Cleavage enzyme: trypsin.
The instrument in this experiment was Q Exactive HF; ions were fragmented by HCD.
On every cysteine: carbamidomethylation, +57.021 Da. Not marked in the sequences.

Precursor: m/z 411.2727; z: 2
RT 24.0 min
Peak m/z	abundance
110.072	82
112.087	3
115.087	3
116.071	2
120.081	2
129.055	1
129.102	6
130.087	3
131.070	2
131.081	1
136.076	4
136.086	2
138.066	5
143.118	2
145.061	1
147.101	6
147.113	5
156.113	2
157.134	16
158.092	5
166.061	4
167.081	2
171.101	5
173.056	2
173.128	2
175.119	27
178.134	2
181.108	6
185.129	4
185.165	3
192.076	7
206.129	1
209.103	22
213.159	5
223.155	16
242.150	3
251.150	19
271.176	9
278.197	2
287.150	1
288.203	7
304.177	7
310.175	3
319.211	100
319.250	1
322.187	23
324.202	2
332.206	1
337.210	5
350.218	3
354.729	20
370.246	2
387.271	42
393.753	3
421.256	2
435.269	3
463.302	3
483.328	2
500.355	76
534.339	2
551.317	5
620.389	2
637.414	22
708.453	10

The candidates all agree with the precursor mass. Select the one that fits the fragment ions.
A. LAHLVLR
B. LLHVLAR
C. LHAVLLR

Answer: A
How many b and y ions does each candidate match? 12 for A, 4 for B and 9 for C.

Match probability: 99%
Assigned peaks: y5^2 (319.21); immonium H (110.07); y4 (500.36); y3 (387.27); y1 (175.12); b3 (322.19); y5 (637.41); internal AH (209.10); y6^2 (354.73); internal HL (251.15); a2 (157.13); internal HL-CO (223.16); y6 (708.45); y2-NH3 (271.18); y2 (288.20); b3-H2O (304.18); internal AH-CO (181.11); y1-NH3 (158.09); internal LV (213.16); b2 (185.13); internal HLV (350.22); internal LV-CO (185.17); internal HLVL (463.30); b4 (435.27); immonium R-NH3 (112.09); b5 (534.34); y3-NH3 (370.25); y4-NH3 (483.33); y5-NH3 (620.39); internal AHLV (421.26)